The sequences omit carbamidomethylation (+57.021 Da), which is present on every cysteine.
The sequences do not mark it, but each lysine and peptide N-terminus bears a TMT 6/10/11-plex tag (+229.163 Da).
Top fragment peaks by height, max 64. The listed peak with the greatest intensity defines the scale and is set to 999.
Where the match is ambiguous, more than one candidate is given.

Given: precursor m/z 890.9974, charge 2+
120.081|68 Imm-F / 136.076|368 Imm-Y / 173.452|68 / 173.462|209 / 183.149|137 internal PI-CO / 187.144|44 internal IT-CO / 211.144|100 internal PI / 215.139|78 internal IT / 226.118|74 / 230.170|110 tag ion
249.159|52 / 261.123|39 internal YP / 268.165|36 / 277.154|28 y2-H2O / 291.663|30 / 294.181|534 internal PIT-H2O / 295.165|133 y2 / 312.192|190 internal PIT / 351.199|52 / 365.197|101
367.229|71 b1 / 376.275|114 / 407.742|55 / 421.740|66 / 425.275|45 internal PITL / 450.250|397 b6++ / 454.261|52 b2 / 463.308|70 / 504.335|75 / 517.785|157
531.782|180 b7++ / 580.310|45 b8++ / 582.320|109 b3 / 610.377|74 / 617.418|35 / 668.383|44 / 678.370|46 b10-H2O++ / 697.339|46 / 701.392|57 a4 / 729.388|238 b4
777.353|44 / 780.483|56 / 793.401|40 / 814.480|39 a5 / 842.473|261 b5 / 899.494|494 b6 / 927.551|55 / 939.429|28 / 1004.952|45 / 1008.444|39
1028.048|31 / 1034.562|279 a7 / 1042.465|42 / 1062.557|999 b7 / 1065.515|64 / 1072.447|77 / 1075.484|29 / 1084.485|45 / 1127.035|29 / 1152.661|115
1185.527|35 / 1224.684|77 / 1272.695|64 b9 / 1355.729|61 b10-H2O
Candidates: {"HSQFIGYPITLYL": "70%", "HSQFLGYPITLYL": "25%"}

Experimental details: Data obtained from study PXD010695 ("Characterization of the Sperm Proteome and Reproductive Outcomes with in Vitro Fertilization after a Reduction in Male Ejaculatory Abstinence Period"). Species: Homo sapiens. Sample details: material: sperm from semen; clinical group: normal. Cleavage enzyme: trypsin. Fragment spectra were generated by HCD and measured on Orbitrap Fusion.